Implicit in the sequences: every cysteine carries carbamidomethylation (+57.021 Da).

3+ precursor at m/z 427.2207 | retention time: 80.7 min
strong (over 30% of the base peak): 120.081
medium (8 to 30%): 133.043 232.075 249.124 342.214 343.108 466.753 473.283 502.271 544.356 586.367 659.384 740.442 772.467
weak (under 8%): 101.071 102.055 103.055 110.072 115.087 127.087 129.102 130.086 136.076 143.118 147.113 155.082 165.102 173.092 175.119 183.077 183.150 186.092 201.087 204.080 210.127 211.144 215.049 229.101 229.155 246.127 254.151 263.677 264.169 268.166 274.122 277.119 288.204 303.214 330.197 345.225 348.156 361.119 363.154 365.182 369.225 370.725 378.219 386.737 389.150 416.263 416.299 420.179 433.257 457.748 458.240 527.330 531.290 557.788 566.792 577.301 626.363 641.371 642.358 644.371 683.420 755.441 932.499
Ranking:
- FEACLDQLRK 99%
Error: +0.9 ppm
Matched intensity: 72%
Cleavages seen: 9 of 9
Protein match: Keratin, type II cytoskeletal 78 (KRT78, Q8N1N4)
Residues: 162-171
Taxon: Homo sapiens
Peak identities: {"immonium Q": 101.07, "immonium E": 102.06, "immonium F": 120.08, "y1-H2O": 129.10, "y1-NH3": 130.09, "immonium C(cam)": 133.04, "y1": 147.11, "int. EA-CO": 173.09, "int. EA-H2O": 183.08, "int. EA": 201.09, "int. AC-CO": 204.08, "int. AC": 232.08, "int. CL-CO": 246.13, "a2": 249.12, "y4-NH3^2": 264.17, "int. CL": 274.12, "b2": 277.12, "y2": 303.21, "y5^2": 330.20, "int. EAC-H2O": 343.11, "b3": 348.16, "int. EAC": 361.12, "y6^2": 386.74, "int. CLD": 389.15, "y3": 416.30, "y7-H2O^2": 457.75, "y7-NH3^2": 458.24, "y7^2": 466.75, "y8^2": 502.27, "y4-NH3": 527.33, "y4": 544.36, "y9-H2O^2": 557.79, "y9^2": 566.79, "y5-H2O": 641.37, "y5-NH3": 642.36, "y5": 659.38, "y6-NH3": 755.44, "y6": 772.47, "y7": 932.50}

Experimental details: In terms of species, the sample is from Homo sapiens. Experimental condition: material: stimulated saliva; extract: LysC and trypsin digest; method: nano-LC C18 reversed phase, Q Exactive HF, top12 DDA HCD. Frag. method: HCD.